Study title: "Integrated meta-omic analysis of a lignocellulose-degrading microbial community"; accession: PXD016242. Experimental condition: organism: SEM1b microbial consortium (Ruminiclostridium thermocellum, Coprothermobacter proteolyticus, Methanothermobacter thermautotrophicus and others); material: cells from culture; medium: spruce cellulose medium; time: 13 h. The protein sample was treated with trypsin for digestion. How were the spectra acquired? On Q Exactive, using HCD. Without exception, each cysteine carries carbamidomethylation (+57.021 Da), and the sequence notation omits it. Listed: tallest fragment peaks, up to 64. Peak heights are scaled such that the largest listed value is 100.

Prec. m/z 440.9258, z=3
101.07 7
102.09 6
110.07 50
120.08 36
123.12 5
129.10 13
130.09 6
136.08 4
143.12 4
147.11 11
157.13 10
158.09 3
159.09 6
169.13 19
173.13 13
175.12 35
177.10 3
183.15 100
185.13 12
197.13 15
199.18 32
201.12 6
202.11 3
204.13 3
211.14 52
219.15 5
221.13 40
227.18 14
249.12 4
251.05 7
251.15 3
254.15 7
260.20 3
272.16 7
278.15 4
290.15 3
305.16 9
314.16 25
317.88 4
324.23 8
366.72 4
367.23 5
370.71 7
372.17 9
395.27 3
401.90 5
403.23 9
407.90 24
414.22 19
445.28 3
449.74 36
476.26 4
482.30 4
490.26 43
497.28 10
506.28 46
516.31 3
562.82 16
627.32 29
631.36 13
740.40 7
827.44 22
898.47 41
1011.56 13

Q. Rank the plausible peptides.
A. VPIIASLHSLDR
Probability correct: 0.99

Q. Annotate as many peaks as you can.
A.
110.07  imm H
157.13  internal-IA-CO
158.09  y1-NH3
169.13  a2
173.13  internal-SL-CO
175.12  y1
183.15  internal-PI-CO
185.13  internal-IA
197.13  b2
199.18  internal-II-CO
201.12  internal-SL
211.14  internal-PI
227.18  internal-II
251.15  internal-LH
254.15  internal-IAS-H2O
272.16  internal-IAS
290.15  y2
305.16  y5-H2O^2+
314.16  y5^2+
324.23  internal-PII
370.71  y6^2+
395.27  internal-PIIA
403.23  y3
407.90  y11^3+
414.22  y7^2+
449.74  y8^2+
482.30  internal-PIIAS
490.26  y4
497.28  y9-H2O^2+
506.28  y9^2+
516.31  b10^2+
562.82  y10^2+
627.32  y5
740.40  y6
827.44  y7
898.47  y8
1011.56  y9